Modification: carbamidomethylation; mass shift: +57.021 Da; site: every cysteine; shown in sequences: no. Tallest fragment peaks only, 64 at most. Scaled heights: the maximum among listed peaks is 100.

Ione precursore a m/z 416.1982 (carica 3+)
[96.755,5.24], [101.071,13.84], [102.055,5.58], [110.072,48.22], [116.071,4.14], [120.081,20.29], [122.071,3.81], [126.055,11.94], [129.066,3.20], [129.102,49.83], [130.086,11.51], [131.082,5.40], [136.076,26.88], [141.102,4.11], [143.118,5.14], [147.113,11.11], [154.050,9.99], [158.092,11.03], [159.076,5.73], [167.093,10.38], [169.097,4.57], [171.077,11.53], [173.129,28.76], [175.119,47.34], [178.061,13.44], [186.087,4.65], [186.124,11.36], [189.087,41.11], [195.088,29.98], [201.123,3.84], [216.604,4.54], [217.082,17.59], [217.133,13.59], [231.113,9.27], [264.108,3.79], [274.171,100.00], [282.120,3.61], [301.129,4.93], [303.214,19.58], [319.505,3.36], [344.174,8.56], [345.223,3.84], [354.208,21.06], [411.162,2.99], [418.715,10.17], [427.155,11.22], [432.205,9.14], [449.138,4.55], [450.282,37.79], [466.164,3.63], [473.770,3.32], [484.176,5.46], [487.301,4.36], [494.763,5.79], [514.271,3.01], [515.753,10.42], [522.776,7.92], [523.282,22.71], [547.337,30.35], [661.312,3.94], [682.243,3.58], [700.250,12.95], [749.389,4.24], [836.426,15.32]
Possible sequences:
  SEGHSSDPFKR (99%)
Theoretical neutral mass: 1245.5738 Da
Precursor error: -0.8 ppm
Explained intensity: 58%
Bonds covered: 7 of 10
Observed mass: 1245.573 Da
Marked peaks:
- immonium E, 102.06
- immonium H, 110.07
- immonium F, 120.08
- y1-NH3, 158.09
- internal-GH-CO, 167.09
- y1, 175.12
- a2, 189.09
- internal-GH, 195.09
- b2, 217.08
- y3-NH3(2+), 217.13
- internal-GHS-H2O, 264.11
- y4(2+), 274.17
- internal-GHS, 282.12
- y2, 303.21
- y9(3+), 344.17
- b4, 411.16
- y7(2+), 418.72
- internal-HSSD, 427.16
- y3, 450.28
- y9(2+), 515.75
- y4, 547.34
- b7-H2O, 682.24
- b7, 700.25
- y6, 749.39
- y7, 836.43

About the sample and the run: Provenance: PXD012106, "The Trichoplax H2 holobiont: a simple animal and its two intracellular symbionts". Species sampled: Trichoplax sp. H2. Sample conditions: material: whole animals. enzyme=trypsin. Instrument used: Q Exactive. Fragmentation used: HCD.